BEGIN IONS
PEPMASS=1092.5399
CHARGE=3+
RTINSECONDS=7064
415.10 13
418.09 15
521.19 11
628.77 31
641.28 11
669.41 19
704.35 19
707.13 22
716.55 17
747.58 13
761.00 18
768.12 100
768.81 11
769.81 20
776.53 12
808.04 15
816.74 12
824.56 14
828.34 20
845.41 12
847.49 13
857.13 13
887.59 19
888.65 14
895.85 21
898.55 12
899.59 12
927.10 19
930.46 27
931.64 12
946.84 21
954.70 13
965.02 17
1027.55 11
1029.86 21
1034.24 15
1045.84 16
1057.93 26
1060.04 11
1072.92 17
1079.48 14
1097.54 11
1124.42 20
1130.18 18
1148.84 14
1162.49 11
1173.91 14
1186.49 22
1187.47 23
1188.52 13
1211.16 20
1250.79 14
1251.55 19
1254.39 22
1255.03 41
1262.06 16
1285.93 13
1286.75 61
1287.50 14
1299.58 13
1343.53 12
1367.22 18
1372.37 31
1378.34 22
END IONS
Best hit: AAFDDAIAELDTLSEESYKDSTLIM[Oxidation]QLLR picked at isotope +1 (prob. 45%) / AAFDDAIAELDTLSEESYKDSTLIM[Oxidation]Q[Deamidated]LLR (prob. 5%) / none of these (prob. 50%)
Neutral mass: 3274.598 Da (M+1 peak)
Annotation under the best match: b7 704.35 | y14^2 857.13 | y16^2 965.02 | y21^2 1250.79 | y24^2 1378.34

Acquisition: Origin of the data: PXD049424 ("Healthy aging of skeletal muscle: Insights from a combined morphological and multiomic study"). Source species: Homo sapiens. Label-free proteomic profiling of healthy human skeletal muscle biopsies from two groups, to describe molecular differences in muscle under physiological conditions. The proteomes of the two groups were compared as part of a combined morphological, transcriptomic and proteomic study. Sample conditions: material: skeletal muscle biopsy; clinical group: healthy (no neuromuscular disorder); extract: whole tissue protein lysate, tryptic digest. Digestion enzyme: trypsin. Recorded with HCD fragmentation (instrument: Orbitrap Fusion Lumos). Fragment masses are of low resolution, good to about 0.5 m/z.